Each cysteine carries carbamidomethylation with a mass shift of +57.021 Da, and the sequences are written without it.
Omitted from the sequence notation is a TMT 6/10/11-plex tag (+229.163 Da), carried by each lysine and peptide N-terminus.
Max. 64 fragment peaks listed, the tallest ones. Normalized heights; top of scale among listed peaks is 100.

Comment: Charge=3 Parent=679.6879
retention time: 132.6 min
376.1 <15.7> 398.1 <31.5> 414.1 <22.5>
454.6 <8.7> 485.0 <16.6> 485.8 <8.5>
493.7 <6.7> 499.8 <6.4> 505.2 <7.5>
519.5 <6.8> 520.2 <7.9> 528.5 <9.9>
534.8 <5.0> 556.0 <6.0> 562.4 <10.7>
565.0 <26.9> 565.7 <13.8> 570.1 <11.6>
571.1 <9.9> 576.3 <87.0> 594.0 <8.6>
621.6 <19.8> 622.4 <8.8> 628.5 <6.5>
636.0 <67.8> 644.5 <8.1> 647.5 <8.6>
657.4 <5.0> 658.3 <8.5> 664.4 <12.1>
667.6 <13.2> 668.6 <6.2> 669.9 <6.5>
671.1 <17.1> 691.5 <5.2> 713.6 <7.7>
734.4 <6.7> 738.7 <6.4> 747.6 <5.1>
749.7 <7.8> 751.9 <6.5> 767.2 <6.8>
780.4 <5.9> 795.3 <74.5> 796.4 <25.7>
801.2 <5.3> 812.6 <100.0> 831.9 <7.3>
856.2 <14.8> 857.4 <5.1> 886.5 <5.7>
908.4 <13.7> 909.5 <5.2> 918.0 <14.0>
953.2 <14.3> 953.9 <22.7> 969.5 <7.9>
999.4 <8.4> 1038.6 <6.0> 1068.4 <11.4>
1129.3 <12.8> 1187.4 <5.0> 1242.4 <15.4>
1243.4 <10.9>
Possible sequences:
  DAYYNLCLPQRPNAL: very strong
Calculated mass: 2036.0352 Da; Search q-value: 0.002; From protein: Ufm1-specific protease 2 (Ufsp2, Q99K23); Protein positions: 447-461; Protein's organism: Mus musculus
Identified fragments: 414.1 [y4+], 570.1 [y5+], 795.3 [y7+], 398.1 [y7++], 908.4 [y8+], 454.6 [y8++], 1068.4 [y9+], 534.8 [y9++], 856.2 [b5+], 969.5 [b6+], 485.0 [b6++], 1129.3 [b7+], 565.0 [b7++], 1242.4 [b8+], 621.6 [b8++], 734.4 [b10++], 812.6 [b11++], 918.0 [b13++], 953.9 [b14++], 796.4 [y7+ iso1], 857.4 [b5+ iso1], 909.5 [y8+ iso1], 1243.4 [b8+ iso1]

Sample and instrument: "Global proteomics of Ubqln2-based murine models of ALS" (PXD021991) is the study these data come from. The study covers Homo sapiens and Mus musculus. Experimental condition: material: hippocampus; tmt channels: Ubqln2 knockout and wild type littermates mixed; method: TMT10-plex SPS-MS3, Orbitrap Fusion; fraction: 7. The digesting enzyme was trypsin. Acquired with CID fragmentation. MS2 resolution: low (0.5 m/z tolerance).